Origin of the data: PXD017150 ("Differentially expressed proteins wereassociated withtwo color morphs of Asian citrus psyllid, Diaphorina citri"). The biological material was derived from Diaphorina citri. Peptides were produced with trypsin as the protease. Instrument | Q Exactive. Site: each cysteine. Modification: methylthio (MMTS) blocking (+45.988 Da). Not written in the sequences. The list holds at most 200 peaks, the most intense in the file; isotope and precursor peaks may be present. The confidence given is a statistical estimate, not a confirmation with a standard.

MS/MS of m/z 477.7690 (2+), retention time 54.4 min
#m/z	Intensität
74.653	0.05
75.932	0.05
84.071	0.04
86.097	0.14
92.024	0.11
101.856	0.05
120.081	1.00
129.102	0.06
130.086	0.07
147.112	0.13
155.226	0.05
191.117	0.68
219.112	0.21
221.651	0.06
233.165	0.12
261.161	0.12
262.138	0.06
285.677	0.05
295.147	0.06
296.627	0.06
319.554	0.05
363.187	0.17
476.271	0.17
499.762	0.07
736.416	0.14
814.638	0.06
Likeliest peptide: AFFLLTDK
Conf.: very strong, 99%
Theoretical neutral mass: 953.5222 Da
Share of listed intensity explained: 76%
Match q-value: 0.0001
Measured neutral mass: 953.523 Da
Peak annotations: Imm-F at 120.081, a2 at 191.117, b2 at 219.112, y3 at 363.187, y6 at 736.416, Imm-L/I at 86.097, y1 at 147.112, FL-CO internal at 233.165, FL internal at 261.161, y1-NH3 at 130.086, y2 at 262.138, y1-H2O at 129.102